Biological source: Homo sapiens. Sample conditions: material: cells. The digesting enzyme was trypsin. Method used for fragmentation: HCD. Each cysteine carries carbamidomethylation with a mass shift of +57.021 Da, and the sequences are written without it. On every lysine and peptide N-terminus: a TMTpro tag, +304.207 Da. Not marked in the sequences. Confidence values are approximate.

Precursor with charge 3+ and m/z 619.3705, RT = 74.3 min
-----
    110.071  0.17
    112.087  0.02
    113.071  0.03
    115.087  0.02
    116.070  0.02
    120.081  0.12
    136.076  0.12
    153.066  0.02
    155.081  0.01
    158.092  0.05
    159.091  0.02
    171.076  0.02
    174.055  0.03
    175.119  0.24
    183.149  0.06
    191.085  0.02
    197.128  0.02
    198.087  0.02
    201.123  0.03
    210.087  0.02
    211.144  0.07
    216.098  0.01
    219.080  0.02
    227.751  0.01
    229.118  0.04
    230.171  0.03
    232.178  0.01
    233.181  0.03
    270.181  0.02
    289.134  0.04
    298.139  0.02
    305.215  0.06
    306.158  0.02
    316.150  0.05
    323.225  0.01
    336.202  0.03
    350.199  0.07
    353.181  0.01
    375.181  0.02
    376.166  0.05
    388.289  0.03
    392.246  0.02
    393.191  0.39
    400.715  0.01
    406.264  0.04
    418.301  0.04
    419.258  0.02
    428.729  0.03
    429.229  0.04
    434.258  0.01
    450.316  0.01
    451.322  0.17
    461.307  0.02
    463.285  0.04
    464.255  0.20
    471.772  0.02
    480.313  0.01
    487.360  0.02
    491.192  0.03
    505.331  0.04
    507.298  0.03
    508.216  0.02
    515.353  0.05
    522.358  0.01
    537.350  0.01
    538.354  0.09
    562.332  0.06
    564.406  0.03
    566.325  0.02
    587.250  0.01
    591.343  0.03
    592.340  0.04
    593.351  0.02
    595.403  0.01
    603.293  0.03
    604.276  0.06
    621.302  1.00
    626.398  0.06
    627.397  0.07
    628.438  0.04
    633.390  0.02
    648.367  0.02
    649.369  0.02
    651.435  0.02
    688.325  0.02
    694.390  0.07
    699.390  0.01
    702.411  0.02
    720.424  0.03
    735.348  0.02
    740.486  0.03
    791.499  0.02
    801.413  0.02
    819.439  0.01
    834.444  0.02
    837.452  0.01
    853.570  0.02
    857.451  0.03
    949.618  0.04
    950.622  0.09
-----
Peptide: SAQGTSAPLLPLLQR, 0.90
Mods: only the fixed ones; Molecular formula: C76[13C]7H143N21[15N]2O24; Cleavages seen: 7 of 14; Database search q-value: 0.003; From protein: E3 ubiquitin-protein ligase HERC2 (HERC2, O95714); Protein's organism: Homo sapiens; Precursor neutral mass: 1855.090 Da
Interpreted peaks:
112.087  imm(R-NH3)
158.092  y1-NH3
175.119  y1
305.215  whole tag
392.246  b1
463.285  b2
591.343  b3
626.398  y5
633.390  y12++
648.367  b4
949.618  y8